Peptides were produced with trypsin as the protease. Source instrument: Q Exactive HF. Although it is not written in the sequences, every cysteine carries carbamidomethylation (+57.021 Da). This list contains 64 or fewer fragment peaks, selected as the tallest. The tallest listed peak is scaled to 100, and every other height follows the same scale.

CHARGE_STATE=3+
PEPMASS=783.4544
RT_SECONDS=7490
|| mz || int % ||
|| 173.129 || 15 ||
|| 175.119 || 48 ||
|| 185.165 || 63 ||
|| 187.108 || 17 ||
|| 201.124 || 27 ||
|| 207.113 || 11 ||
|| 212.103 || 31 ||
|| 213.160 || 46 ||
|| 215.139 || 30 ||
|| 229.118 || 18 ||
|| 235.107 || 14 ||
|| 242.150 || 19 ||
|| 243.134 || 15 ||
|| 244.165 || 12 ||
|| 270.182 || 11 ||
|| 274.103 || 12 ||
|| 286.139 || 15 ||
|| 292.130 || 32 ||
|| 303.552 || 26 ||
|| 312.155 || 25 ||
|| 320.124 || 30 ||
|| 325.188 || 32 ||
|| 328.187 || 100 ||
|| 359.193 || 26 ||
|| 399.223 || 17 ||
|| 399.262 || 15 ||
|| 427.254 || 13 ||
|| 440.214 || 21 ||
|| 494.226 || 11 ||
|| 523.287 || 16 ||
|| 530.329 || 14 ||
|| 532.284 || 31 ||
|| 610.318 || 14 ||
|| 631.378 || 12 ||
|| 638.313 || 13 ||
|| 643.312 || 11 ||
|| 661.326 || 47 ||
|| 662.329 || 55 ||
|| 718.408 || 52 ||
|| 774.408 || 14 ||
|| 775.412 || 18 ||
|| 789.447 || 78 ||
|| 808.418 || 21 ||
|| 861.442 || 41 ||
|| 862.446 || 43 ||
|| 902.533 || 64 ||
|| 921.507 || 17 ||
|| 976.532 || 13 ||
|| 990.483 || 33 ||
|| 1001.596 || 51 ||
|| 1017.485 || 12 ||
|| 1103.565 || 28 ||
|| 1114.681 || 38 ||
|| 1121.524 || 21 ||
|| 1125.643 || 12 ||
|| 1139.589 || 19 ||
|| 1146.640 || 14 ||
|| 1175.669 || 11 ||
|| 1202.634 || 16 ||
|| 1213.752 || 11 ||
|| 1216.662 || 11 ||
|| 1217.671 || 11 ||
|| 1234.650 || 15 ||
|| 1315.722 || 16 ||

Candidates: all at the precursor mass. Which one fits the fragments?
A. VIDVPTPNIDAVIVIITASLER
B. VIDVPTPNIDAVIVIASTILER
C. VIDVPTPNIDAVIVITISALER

Answer: B
b and y ions matched in the spectrum: 10 for A, 12 for B and 10 for C.

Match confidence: very strong
Peak assignments: b(3) at 328.187; y(7) at 789.447; y(8) at 902.533; a(2) at 185.165; y(6) at 718.408; y(9) at 1001.596; y(1) at 175.119; b(2) at 213.160; y(10) at 1114.681; int. PNI at 325.188; int. DVP at 312.155; int. PNID at 440.214; int. IDAV at 399.223; int. PTPNI at 523.287; a(4) at 399.262; int. DAV at 286.139; y(4) at 530.329; int. PNIDAV at 610.318; int. PTPNID at 638.313; b(4) at 427.254; y(5) at 631.378; b(12)-H2O isotope at 1217.671; b(12)-H2O at 1216.662; y(11) at 1213.752